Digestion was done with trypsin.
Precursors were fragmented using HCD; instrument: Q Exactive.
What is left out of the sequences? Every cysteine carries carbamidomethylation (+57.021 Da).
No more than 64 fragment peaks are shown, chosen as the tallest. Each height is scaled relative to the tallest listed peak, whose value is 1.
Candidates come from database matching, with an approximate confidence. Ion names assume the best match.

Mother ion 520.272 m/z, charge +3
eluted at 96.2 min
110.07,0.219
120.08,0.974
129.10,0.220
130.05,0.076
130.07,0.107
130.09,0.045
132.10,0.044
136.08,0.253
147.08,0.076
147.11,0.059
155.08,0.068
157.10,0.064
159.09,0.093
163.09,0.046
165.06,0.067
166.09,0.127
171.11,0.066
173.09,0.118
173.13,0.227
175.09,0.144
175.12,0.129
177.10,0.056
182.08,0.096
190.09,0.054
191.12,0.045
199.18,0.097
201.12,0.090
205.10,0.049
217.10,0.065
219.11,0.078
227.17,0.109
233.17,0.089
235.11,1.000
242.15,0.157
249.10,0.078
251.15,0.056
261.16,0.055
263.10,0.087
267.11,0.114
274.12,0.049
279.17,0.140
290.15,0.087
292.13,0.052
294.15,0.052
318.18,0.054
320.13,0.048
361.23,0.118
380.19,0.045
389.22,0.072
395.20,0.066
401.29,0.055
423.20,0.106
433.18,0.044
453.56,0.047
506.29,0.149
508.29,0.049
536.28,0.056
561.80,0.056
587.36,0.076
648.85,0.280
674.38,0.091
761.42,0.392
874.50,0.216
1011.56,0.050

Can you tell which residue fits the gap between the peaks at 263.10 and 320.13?
The separation is 57.03, consistent with glycine (G) at residue mass 57.02.

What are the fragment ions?
175.12  y1
401.29  y3
587.36  y5
674.38  y6
761.42  y7
874.50  y8
1011.56  y9
506.29  y9 2+
648.85  y12 2+
263.10  b2
320.13  b3
561.80  y10-H2O 2+
235.11  a2
292.13  a3
129.10  internal GV-CO
157.10  internal GV
173.13  internal LS-CO
177.10  internal FG-CO
199.18  internal LL-CO
201.12  internal LS
205.10  internal FG
227.17  internal LL
249.10  internal EH-H2O
251.15  internal HL
267.11  internal EH
380.19  internal EHL
423.20  internal GVEH
110.07  immonium H
120.08  immonium F

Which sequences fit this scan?
DFGVEHLSSGELLR
Certainty: 0.99

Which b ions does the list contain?
b2 and b3.